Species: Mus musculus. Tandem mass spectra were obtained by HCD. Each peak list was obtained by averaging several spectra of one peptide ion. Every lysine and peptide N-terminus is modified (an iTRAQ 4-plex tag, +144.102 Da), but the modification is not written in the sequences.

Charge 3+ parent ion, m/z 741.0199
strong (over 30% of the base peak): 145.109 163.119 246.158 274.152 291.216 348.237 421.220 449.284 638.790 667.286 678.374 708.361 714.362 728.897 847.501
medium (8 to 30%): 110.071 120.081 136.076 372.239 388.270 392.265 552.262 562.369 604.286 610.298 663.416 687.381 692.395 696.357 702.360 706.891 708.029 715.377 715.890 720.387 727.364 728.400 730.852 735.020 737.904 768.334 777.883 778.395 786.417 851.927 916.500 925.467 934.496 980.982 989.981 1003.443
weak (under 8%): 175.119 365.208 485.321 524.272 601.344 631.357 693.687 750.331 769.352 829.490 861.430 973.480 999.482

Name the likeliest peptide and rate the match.
  EFMDTPGERS(ph)PSTLTGK (prob. 99%)

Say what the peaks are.
immonium F = 120.08 | tag ion = 145.11 | a1 = 246.16 | b1 = 274.15 | y1 = 291.22 | y2 = 348.24 | b2 = 421.22 | y3 = 449.28 | a3 = 524.27 | b3 = 552.26 | y4 = 562.37 | b9 2+ = 604.29 | b10-H3PO4 2+ = 638.79 | y5 = 663.42 | b4 = 667.29 | y12-H3PO4 2+ = 678.37 | p-H3PO4 3+ = 708.36 | y12 2+ = 727.36 | y13-H3PO4 2+ = 728.90 | p-H2O 3+ = 735.02 | b5-H2O = 750.33 | b5 = 768.33 | y13 2+ = 777.88 | y13 2+ iso1 = 778.40 | y14-H3PO4 2+ = 786.42 | y7-H2O = 829.49 | y7 = 847.50 | y15-H3PO4 2+ = 851.93 | y16-H3PO4 2+ = 925.47

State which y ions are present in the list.
y1, y2, y3, y4, y5, y7, y12 and y13.

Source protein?
Signal-induced proliferation-associated 1-like protein 2 (Sipa1l2, Q80TE4), residues 1641 to 1657.